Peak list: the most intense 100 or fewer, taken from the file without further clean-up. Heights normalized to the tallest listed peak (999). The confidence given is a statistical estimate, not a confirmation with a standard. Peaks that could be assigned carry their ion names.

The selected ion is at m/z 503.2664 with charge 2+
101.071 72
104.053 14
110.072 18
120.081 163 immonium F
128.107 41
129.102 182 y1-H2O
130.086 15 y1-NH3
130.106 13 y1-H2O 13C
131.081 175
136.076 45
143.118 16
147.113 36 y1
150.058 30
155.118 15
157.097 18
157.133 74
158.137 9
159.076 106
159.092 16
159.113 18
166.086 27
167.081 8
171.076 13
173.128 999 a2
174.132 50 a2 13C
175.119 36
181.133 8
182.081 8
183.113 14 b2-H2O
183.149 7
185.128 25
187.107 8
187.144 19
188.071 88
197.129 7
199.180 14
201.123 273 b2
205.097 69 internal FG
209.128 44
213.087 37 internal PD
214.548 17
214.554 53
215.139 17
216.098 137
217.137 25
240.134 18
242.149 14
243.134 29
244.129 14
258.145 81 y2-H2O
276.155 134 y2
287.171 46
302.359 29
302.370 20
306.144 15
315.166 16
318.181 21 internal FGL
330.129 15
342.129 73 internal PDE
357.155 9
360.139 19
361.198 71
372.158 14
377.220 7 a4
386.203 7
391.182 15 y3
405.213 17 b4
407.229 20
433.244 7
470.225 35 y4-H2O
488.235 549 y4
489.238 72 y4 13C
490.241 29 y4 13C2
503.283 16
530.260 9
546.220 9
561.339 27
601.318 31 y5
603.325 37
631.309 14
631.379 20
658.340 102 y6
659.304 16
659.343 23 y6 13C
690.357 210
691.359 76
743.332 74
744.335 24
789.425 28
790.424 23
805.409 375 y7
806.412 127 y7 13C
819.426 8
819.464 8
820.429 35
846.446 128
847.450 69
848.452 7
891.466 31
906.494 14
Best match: TVFGLPDEK (prob. 50%) or TVFGIPDEK (prob. 50%)
Leucine and isoleucine cannot be told apart here.

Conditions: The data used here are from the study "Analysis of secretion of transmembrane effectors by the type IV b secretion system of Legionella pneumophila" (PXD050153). organism=Legionella pneumophila. The enzyme used for digestion was trypsin. Measured on Q Exactive (HCD).